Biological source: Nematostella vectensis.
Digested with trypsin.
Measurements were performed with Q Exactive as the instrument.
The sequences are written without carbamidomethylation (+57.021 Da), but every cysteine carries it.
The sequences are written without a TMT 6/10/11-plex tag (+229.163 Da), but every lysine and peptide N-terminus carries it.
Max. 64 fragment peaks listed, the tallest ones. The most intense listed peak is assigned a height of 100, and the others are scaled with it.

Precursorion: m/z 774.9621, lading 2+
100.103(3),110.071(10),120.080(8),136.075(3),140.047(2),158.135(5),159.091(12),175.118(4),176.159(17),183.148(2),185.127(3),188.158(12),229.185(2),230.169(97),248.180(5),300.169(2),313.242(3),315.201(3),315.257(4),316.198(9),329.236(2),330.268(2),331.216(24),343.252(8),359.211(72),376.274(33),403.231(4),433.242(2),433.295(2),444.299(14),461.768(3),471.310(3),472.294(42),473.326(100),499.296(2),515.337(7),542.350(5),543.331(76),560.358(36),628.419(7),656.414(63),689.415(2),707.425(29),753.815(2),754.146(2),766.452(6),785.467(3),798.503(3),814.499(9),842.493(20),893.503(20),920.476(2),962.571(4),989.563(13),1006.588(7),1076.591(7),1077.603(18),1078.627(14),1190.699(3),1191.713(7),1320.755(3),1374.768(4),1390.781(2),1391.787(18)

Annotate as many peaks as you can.
376.274 is y1 +K | 473.326 is y2 +P | 560.358 is y3 +S | 707.425 is y4 +F | 893.503 is y5 +W | 1006.588 is y6 +L | 1190.699 is y8 +IA | 359.211 is b1 +E | 472.294 is b2 +I | 543.331 is b3 +A | 656.414 is b4 +L | 842.493 is b5 +W | 989.563 is b6 +F | 1076.591 is b7 +S | 542.350 is y3-H2O | 689.415 is y4-H2O | 331.216 is a1 | 444.299 is a2 | 515.337 is a3 | 628.419 is a4 | 814.499 is a5 | 766.452 is precursor-NH3 2+ | 185.127 is IA internal | 300.169 is LW internal | 120.080 is immonium F | 159.091 is immonium W | 230.169 is whole tag

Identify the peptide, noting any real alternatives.
EIALWFSPK, probability 0.99

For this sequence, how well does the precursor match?
Using the theoretical m/z of 774.9631, one obtains an error of -1.4 ppm.

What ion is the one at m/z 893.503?
The ion observed at m/z 893.503 is y5. It represents the last 5 residues (WFSPK), charge 1+.